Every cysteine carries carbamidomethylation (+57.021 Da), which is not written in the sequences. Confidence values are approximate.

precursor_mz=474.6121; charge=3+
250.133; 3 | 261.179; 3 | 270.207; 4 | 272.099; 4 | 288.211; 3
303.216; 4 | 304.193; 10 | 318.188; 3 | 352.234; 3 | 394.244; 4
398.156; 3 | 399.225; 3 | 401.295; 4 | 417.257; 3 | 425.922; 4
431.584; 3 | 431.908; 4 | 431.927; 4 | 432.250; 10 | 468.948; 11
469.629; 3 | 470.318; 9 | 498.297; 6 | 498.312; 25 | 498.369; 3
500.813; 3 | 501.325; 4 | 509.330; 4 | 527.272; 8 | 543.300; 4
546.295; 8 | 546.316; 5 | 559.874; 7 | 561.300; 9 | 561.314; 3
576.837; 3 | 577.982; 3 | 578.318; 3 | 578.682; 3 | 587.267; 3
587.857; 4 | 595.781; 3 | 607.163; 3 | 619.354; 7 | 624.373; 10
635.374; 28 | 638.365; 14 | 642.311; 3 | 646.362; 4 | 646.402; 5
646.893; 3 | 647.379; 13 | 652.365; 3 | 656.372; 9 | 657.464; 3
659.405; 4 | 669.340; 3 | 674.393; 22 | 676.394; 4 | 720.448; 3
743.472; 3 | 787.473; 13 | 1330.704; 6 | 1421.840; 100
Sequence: IRVEHIIREEK
ID confidence: 99%
Mods: none
Formula: C62H108N20O18
Mass error: -0.4 ppm
Bonds covered: 7 of 10
Measured neutral mass: 1420.814 Da
Residues whose order the peaks leave open: I1-R2, V3-E4
Fragment annotation:
318.188 b5^2
352.234 b3-NH3
394.244 y6^2
468.948 p-NH3^3
498.297 b4
500.813 b8-NH3^2
509.330 b8^2
543.300 y4-H2O
561.300 y4
576.837 y9^2
635.374 b5
638.365 b10^2
646.362 y10-NH3^2
656.372 y5-H2O
674.393 y5
787.473 y6
1421.840 p

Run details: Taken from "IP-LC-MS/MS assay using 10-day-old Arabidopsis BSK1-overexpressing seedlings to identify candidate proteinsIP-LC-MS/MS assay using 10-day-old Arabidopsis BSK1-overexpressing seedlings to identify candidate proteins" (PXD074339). The sample is from Arabidopsis thaliana. Proteins were digested with trypsin. How were the spectra acquired? On timsTOF Pro, using CID.